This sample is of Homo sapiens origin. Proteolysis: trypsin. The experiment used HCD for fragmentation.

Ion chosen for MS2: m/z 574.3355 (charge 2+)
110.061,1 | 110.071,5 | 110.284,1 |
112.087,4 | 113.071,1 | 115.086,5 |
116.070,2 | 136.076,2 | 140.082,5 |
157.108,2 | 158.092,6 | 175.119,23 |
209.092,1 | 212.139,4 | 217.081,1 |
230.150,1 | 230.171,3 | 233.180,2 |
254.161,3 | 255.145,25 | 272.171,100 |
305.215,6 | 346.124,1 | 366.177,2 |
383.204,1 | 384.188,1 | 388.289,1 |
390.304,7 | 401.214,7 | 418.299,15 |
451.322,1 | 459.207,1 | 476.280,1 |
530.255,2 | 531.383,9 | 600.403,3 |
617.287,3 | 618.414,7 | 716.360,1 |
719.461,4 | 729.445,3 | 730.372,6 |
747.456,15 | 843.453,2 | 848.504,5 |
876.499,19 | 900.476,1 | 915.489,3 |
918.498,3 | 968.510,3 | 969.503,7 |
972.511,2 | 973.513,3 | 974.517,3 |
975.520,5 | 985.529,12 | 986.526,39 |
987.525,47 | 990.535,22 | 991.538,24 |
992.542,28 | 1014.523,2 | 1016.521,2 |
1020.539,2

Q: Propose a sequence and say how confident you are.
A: {"[TMTpro]-ILSEEPR": 0.99}

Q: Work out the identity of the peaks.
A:
- R-NH3 immonium, 112.087
- y1-H2O, 157.108
- y1-NH3, 158.092
- y1, 175.119
- int. SE, 217.081
- y2-H2O, 254.161
- y2-NH3, 255.145
- y2, 272.171
- intact tag, 305.215
- int. SEE, 346.124
- y3-H2O, 383.204
- y3-NH3, 384.188
- a1, 390.304
- y3, 401.214
- b1, 418.299
- int. LSEE, 459.207
- y4, 530.255
- b2, 531.383
- b3-H2O, 600.403
- y5, 617.287
- b3, 618.414
- a4, 719.461
- b4-H2O, 729.445
- y6, 730.372
- b4, 747.456
- a5, 848.504
- b5, 876.499

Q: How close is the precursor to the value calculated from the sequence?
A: Calculation gives m/z 574.3357, hence an error of -0.4 ppm.

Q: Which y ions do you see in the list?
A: y1, y2, y3, y4, y5 and y6.